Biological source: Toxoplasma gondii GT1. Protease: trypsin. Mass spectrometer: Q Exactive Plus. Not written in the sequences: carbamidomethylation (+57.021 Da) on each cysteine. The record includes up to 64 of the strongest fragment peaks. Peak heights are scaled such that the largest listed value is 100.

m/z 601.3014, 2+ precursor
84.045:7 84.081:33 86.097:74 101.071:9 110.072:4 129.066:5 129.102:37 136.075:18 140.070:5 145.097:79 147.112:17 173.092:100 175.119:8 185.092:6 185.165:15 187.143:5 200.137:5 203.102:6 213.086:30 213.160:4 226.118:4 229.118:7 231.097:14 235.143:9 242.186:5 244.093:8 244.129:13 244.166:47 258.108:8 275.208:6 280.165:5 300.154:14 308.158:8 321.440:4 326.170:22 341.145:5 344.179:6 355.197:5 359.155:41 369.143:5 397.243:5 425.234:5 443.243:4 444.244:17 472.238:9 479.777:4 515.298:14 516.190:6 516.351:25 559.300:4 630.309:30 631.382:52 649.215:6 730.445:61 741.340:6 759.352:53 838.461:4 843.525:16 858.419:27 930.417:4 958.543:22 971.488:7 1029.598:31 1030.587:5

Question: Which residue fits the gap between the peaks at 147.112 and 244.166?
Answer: The spacing comes out at 97.054. That corresponds to proline (P), residue mass 97.053.

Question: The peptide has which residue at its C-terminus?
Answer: Lysine, written K.

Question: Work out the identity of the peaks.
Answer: y1+ +K at 147.112; y2+ +P at 244.166; y4+ +AE at 444.244; y6+ +GE at 630.309; y7+ +E at 759.352; y8+ +V at 858.419; y9+ +L at 971.488; b2+ +ET at 231.097; b3+ +L at 344.179; b4+ +V at 443.243; y1-H2O+ at 129.102; y3-H2O+ at 355.197; y7-H2O+ at 741.340; b2-H2O+ at 213.086; b3-H2O+ at 326.170; b4-H2O+ at 425.234; a2+ at 203.102; internal GEA at 258.108; imm E-H2O at 84.045; imm K-NH3 at 84.081; imm L/I at 86.097

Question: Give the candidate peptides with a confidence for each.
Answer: ETLVEGEAEPK
Match confidence: 0.99

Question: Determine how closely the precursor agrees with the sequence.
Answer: The theoretical value, m/z 601.3010, yields a relative error of +0.7 ppm.

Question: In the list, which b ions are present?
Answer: b2, b3 and b4.